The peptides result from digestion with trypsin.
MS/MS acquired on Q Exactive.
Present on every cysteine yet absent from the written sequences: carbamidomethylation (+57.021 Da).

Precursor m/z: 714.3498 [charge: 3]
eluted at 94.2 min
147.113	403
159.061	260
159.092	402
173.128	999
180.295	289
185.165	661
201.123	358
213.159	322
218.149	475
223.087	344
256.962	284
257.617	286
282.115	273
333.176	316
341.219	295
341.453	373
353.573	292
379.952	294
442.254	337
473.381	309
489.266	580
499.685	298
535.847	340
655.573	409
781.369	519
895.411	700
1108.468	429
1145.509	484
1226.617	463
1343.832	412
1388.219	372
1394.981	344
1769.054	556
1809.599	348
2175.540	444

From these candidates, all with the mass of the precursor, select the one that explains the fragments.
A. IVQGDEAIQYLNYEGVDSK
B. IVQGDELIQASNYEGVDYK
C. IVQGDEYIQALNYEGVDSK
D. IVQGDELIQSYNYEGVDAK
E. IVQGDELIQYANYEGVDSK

D = IVQGDELIQSYNYEGVDAK. Matched ions (b and y): 3 for A, 4 for B, 3 for C, 9 for D and 4 for E.

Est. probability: 99%
Assignments:
m/z 147.113: y1 +K
m/z 218.149: y2 +A
m/z 333.176: y3 +D
m/z 489.266: y5 +GV
m/z 781.369: y7 +YE
m/z 895.411: y8 +N
m/z 1145.509: y10 +SY
m/z 213.159: b2 +IV
m/z 341.219: b3 +Q
m/z 201.123: y2-NH3
m/z 185.165: a2